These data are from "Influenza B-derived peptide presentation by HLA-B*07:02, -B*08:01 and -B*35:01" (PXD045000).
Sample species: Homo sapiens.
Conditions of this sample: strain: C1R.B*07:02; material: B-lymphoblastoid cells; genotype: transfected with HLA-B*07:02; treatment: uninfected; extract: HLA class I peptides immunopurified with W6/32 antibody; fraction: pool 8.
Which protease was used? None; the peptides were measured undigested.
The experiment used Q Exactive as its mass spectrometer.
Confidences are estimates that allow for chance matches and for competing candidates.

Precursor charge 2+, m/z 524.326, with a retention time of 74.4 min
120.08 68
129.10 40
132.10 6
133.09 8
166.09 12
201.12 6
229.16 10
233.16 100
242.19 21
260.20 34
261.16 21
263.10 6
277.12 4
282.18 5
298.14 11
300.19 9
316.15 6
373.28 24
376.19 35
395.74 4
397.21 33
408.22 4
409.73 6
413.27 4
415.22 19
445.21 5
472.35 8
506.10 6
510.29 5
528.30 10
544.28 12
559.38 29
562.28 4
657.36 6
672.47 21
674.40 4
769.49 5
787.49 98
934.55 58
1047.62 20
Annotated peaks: 132.10 y1, 260.20 y2, 373.28 y3, 472.35 y4, 559.38 y5, 672.47 y6, 787.49 y7, 934.55 y8, 261.16 b2, 376.19 b3, 242.19 y2-H2O, 769.49 y7-H2O, 657.36 b6-H2O, 233.16 a2, 201.12 internal LS, 263.10 internal FD, 282.18 internal LSV-H2O, 298.14 internal DLS-H2O, 300.19 internal LSV, 316.15 internal DLS, 413.27 internal LSVL, 415.22 internal DLSV
Possible identities:
1) LFDLSVLKL - 99%
Modifications: none
Formula: C51H86N10O13
Calculated monoisotopic mass: 1046.6376 Da
Bonds covered: 8 of 8
Species: Homo sapiens